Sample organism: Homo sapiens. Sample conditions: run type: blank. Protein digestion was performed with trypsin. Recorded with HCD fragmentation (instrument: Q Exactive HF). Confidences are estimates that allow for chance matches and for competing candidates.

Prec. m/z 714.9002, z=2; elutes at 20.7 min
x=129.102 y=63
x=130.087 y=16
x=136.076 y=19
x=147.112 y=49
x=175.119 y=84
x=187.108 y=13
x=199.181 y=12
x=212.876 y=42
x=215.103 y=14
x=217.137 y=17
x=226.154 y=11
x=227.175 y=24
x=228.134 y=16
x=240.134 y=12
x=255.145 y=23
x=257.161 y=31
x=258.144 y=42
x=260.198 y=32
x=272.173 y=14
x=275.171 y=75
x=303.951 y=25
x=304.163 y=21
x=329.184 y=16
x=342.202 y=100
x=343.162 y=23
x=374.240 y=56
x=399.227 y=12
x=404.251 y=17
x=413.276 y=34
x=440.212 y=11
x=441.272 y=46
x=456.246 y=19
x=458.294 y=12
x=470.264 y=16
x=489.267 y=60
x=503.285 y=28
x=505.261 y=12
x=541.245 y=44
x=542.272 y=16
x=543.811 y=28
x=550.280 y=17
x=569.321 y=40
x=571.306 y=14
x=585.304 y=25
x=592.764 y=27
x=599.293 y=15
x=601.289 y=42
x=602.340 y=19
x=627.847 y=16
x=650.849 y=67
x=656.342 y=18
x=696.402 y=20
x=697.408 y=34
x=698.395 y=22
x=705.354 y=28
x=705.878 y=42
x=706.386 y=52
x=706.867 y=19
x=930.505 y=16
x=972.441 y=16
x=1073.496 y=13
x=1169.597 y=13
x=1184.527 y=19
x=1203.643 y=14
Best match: KPC(cam)VNKEELALK
Confidence: strong
Modifications: carbamidomethylation on C3
Monoisotopic mass: 1427.7806 Da
Explained intensity: 20%
Backbone bonds with an ion: 5 of 11
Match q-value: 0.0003
Species: Homo sapiens
Measured neutral mass: 1427.786 Da
Ions assigned: 650.849 y11++ | 129.102 y1-H2O | 706.386 p-NH3++ | 147.112 y1 | 260.198 y2 | 585.304 b10++ | 130.087 y1-NH3 | 599.293 b5 | 1203.643 y10 | 1169.597 b10 | 226.154 b2